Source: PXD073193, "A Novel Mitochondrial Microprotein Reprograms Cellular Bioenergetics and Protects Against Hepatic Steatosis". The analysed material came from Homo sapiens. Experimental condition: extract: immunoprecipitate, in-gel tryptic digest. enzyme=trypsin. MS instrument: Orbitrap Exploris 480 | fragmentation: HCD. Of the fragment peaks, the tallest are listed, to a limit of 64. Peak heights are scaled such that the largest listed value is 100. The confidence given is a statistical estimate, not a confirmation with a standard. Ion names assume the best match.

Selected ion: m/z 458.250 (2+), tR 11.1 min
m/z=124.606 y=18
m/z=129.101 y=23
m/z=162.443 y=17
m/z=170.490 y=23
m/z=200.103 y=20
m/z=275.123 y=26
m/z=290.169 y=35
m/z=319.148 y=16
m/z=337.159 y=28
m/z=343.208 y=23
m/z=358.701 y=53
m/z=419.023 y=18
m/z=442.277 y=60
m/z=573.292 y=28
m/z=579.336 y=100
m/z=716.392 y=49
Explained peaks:
ion	m/z
b2	200.103
HH internal	275.123
y5 2+	290.169
b3-H2O	319.148
b3	337.159
y3	343.208
y6 2+	358.701
y4	442.277
b5	573.292
y5	579.336
y6	716.392
Suggested sequence: AQHHVAPR
Estimated confidence: near certain, 98%
Alternative assignments: none in contention
Formula: C39H62N16O10; Matched intensity: 82%; Cleavage: one end was not made by the enzyme; Residues whose order the peaks leave open: A1-Q2, A6-R8